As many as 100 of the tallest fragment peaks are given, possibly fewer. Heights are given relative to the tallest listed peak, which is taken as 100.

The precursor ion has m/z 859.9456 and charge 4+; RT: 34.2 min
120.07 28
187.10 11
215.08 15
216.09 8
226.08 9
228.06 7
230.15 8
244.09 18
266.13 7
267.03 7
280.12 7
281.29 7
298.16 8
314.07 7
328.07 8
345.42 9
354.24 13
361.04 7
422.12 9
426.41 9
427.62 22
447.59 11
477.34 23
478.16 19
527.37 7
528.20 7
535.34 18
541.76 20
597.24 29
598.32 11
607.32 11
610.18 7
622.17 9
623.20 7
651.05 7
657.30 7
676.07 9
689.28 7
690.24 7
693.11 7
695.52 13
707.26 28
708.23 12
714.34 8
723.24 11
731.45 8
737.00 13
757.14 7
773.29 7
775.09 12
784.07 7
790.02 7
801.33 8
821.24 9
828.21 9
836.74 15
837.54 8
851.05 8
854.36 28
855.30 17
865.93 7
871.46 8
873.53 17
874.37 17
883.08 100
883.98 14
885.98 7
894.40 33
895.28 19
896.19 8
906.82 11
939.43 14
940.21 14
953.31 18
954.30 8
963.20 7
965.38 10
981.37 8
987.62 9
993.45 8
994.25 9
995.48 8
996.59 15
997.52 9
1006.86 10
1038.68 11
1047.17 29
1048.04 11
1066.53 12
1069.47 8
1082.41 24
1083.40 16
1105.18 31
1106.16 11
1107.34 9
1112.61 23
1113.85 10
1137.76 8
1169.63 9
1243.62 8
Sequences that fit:
1) HAGVLTQFVEMMTNLPLNTTTATAPAEPQKPK (very strong, 99%)
Modifications: none; Chemical formula: C151H246N40O47S2; Calculated monoisotopic mass: 3435.7530 Da; Precursor mass error: +0.1 ppm; Explained intensity: 46%; Bond coverage: 15 of 31; Neutral mass: 3435.753 Da
Peaks accounted for: 244.09: y(2), 597.24: y(5), 894.40: y(8), 965.38: y(9), 1066.53: y(10), 883.08: y(17)^2, 939.43: y(18)^2, 996.59: y(19)^2, 1047.17: y(20)^2, 1112.61: y(21)^2, 266.13: b(3), 707.26: b(7), 854.36: b(8), 427.62: b(8)^2, 477.34: b(9)^2, 1082.41: b(10), 541.76: b(10)^2, 607.32: b(11)^2, 723.24: b(13)^2, 226.08: y(2)-H2O, 689.28: b(7)-H2O, 354.24: b(7)^2 or y(3)-H2O, 120.07: imm(F), 598.32: y(5) 13C, 708.23: b(7) 13C, 855.30: b(8) 13C, 895.28: y(8) 13C, 1083.40: b(10) 13C

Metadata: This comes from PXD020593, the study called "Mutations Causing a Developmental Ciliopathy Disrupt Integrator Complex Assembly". The study's record names Drosophila melanogaster and Homo sapiens. Sample details: strain: S2. Peptides were produced with trypsin as the protease. Tandem mass spectra were obtained on Orbitrap Fusion. Fragment tolerance: 0.5 m/z.